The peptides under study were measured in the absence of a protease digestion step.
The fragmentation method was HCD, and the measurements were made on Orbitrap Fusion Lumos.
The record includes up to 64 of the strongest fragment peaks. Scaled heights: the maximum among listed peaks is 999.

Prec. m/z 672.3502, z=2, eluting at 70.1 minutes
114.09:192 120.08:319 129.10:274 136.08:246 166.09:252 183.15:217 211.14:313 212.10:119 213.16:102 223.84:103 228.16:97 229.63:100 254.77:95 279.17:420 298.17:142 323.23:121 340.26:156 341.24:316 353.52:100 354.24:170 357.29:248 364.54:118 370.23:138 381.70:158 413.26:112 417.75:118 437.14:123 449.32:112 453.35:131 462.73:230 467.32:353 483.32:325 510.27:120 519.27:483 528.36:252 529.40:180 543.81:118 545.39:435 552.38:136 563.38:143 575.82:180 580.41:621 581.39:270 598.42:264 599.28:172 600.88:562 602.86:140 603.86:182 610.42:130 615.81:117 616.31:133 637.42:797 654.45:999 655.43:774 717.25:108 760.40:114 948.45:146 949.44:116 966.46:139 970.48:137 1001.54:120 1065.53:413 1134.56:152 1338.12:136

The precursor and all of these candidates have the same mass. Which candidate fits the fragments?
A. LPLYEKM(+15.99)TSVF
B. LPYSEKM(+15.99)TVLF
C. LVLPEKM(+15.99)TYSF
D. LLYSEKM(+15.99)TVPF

B, peptide LPYSEKM(+15.99)TVLF. Matched b and y ion counts: 3 for A, 7 for B, 3 for C and 2 for D.

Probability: 0.99
Annotated peaks:
| m/z | ion |
|---|---|
| 120.08 | immonium F |
| 136.08 | immonium Y |
| 166.09 | y1 |
| 183.15 | a2 |
| 211.14 | b2 |
| 279.17 | y2 |
| 615.81 | y10^2+ |
| 616.31 | y10^2+ M+1 |
| 948.45 | b8-H2O |
| 949.44 | b8-NH3 |
| 966.46 | b8 |
| 970.48 | y8 |
| 1001.54 | b9-CH4SO |
| 1065.53 | b9 |